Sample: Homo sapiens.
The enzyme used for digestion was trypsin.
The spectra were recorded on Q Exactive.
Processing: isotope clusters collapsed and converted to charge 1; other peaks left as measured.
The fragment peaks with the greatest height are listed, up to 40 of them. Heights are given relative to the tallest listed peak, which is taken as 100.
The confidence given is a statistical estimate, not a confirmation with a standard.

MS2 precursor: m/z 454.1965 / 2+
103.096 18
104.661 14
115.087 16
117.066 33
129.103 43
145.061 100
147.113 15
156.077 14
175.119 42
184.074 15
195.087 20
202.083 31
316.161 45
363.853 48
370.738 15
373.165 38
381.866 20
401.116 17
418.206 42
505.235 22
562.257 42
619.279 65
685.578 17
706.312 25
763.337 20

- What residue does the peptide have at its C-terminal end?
  R (arginine).

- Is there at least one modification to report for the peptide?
  No modifications to list.

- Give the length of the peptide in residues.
  11 residues long.

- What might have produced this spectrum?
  {"SGGSGGSGGER": "very strong"}

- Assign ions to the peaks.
  175.119 y1; 418.206 y4; 505.235 y5; 562.257 y6; 619.279 y7; 706.312 y8; 763.337 y9; 145.061 b2; 202.083 b3; 373.165 y9-H2O++; 184.074 b3-H2O; 117.066 a2

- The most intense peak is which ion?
  Peak m/z 145.061 -> b2: the first 2 residues (SG), charge 1+.

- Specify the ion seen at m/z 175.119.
  Peak at m/z 175.119, assigned y1: the last residue (R), charge 1+.